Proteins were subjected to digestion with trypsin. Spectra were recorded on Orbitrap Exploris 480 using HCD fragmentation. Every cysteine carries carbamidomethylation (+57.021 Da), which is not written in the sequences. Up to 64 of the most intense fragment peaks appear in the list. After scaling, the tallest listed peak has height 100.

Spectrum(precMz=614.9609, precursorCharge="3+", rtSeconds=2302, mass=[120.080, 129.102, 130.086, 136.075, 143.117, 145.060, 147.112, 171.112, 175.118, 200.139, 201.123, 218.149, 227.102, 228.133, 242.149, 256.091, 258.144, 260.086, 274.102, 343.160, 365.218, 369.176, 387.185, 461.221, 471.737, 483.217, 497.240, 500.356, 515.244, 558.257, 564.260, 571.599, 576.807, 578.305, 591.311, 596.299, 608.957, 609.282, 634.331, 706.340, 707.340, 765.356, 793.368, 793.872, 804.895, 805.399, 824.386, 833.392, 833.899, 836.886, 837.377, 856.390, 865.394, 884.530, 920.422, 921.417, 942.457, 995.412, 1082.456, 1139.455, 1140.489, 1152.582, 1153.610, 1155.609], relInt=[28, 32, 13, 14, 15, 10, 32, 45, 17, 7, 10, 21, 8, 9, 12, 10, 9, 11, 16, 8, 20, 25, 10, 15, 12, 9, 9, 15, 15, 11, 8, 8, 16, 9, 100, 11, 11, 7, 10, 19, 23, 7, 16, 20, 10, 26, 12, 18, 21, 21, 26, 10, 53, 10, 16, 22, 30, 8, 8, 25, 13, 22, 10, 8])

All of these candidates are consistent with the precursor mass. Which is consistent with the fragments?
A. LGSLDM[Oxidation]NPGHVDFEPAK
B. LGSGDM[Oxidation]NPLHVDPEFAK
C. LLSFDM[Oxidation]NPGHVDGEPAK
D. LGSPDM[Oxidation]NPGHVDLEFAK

B

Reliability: 99%
Peak identities:
- y1+, 147.11
- y2+, 218.15
- y3+, 365.22
- y5+, 591.31
- y6+, 706.34
- y7+, 805.40
- y8+, 942.46
- y8++, 471.74
- y10+, 1152.58
- y10++, 576.81
- y12++, 707.34
- y14++, 793.37
- y15++, 836.89
- y15+++, 558.26
- y16++, 865.39
- b2+, 171.11
- b3+, 258.14
- y1-H2O+, 129.10
- y1-NH3+, 130.09
- y2-H2O+, 200.14
- y2-NH3+, 201.12
- y16-CH4SO++, 833.39
- y16-H2O++, 856.39
- a2+, 143.12
- precursor-H2O+++, 608.96
- precursor-NH3+++, 609.28
- internal GS, 145.06
- internal PE, 227.10
- internal SGD, 260.09
- imm F, 120.08
- y14++ iso1, 793.87
- y16-CH4SO++ iso1, 833.90